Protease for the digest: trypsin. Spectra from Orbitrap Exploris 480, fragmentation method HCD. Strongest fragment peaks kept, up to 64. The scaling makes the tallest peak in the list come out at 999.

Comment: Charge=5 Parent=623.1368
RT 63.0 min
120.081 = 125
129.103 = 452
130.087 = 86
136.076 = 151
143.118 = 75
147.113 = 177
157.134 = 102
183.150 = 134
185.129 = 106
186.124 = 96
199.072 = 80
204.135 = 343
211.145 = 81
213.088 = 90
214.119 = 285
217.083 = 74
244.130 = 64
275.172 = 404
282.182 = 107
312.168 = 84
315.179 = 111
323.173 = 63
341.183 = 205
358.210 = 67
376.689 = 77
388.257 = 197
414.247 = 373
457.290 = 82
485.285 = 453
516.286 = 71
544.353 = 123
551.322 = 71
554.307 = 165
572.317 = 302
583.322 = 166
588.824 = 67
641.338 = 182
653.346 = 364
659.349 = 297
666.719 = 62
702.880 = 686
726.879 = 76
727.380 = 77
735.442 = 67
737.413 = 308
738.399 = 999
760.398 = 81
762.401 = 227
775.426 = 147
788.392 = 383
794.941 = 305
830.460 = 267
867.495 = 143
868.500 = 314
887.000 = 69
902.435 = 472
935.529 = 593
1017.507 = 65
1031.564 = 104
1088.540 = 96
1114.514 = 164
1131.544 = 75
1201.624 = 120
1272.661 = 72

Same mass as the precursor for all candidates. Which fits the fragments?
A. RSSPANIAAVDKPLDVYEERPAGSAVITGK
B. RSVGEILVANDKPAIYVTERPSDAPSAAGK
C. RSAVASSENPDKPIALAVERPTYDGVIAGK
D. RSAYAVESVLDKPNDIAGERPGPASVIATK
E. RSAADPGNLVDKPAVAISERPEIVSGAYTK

The answer is C. Matched b and y ions stand at 2 for A, 4 for B, 26 for C, 2 for D and 3 for E.

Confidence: very high, 99%
Peak assignments:
129.103 y1-18
130.087 y1-17
136.076 imm. Y
147.113 y1
157.134 internal IA-28
183.150 internal PI-28
185.129 internal IA
186.124 y2-18
199.072 internal SE-18
204.135 y2
211.145 internal PI
213.088 internal PD
217.083 internal SE
244.130 internal DK
275.172 y3
282.182 internal PIA
315.179 b3
341.183 internal PDK
388.257 y4
414.247 b4
457.290 a5
485.285 b5
544.353 y6
551.322 internal PDKPI
554.307 b6-18
572.317 b6
588.824 y11^2
641.338 b7-18
653.346 y12^2
659.349 b7
666.719 y19^3
702.880 y13^2
726.879 b14^2
727.380 b14^2 iso1
737.413 y21^3
738.399 y14^2
760.398 a8
762.401 b15^2
775.426 y22^3
788.392 b8
794.941 y15^2
830.460 y16^2
887.000 y17^2
902.435 b9
935.529 y18^2
1114.514 b11